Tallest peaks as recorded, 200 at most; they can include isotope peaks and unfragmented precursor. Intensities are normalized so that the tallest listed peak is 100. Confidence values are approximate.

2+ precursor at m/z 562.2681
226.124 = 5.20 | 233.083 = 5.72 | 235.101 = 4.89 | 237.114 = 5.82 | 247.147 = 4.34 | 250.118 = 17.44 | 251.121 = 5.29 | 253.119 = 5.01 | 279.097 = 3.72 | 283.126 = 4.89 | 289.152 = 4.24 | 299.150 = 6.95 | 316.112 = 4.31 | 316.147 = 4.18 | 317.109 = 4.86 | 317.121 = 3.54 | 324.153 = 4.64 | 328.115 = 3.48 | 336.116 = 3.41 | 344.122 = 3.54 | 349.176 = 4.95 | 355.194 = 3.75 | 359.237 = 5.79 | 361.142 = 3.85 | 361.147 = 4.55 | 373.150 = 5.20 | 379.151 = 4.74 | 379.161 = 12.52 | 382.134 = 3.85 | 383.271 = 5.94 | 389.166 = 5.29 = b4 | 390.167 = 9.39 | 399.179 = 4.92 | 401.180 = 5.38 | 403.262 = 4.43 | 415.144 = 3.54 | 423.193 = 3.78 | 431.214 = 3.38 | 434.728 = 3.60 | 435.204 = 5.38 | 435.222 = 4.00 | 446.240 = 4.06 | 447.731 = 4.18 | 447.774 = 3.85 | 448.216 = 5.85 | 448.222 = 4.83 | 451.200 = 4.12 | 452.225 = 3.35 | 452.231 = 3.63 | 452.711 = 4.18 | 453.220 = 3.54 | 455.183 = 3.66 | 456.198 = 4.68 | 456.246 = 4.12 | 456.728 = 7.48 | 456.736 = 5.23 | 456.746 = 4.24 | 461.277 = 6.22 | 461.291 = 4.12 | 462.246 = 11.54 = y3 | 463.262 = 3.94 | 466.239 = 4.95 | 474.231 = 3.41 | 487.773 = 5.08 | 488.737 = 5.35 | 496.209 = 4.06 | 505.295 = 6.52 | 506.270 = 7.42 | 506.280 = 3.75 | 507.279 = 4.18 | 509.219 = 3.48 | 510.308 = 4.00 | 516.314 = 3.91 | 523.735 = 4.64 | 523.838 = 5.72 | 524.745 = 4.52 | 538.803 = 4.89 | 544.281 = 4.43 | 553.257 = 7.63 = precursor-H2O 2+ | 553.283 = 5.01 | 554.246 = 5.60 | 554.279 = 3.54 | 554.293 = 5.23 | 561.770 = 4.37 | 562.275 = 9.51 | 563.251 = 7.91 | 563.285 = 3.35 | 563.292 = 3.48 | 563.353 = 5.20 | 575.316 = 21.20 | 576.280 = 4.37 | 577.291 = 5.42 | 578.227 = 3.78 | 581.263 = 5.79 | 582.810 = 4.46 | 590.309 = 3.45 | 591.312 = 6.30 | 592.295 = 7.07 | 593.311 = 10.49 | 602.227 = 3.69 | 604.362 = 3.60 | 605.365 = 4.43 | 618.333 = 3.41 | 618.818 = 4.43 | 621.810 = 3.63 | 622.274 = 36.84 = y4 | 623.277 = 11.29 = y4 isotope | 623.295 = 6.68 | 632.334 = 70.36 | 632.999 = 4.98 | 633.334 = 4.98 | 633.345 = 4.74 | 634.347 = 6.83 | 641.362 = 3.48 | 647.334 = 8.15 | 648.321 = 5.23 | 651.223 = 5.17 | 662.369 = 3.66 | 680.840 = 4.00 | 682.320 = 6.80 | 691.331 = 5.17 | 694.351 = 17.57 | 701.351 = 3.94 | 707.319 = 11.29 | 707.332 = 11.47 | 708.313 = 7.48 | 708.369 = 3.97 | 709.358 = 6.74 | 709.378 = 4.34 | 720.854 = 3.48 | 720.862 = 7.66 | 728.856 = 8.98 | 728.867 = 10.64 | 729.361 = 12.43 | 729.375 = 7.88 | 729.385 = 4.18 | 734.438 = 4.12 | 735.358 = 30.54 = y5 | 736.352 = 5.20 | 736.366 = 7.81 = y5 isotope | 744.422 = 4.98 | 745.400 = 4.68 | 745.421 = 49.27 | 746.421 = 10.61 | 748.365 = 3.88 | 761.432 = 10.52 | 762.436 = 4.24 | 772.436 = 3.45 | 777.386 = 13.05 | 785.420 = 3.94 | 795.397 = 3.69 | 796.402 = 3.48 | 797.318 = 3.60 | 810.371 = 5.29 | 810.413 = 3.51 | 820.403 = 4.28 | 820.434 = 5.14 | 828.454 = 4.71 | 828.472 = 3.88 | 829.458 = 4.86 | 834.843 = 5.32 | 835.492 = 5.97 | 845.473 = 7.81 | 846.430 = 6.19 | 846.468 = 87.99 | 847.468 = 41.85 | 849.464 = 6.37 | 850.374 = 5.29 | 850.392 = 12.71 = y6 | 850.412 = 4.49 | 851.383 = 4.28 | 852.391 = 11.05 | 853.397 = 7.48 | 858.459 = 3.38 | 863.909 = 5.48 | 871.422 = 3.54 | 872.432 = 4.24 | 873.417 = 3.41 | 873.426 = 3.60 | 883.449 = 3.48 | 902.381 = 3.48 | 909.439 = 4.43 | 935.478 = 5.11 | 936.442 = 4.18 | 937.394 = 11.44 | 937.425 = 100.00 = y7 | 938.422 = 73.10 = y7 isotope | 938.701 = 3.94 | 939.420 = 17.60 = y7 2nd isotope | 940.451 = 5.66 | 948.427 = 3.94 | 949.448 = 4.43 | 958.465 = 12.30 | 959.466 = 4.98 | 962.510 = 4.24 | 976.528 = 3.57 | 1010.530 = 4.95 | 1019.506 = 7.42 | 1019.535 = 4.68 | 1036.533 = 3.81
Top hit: SVSDIC(cam)TWR, 98%
Mods: carbamidomethylation on C6; Monoisotopic mass: 1122.5128 Da; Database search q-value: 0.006; From protein: Transcription regulator TrmB N-terminal domain-containing protein (NEF87_000855, A0ABY6HMF9); Observed mass: 1122.522 Da; Order taken from the database: S1-V2, T7-R9

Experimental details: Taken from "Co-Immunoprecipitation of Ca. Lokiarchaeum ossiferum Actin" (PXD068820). Derived from Candidatus Lokiarchaeum ossiferum. Sample conditions: material: formaldehyde-crosslinked cell lysate; treatment: anti-Lokiactin antibody pull-down; extract: immunoprecipitation, on-bead digest. Digestion enzyme: trypsin. These spectra were measured on timsTOF HT.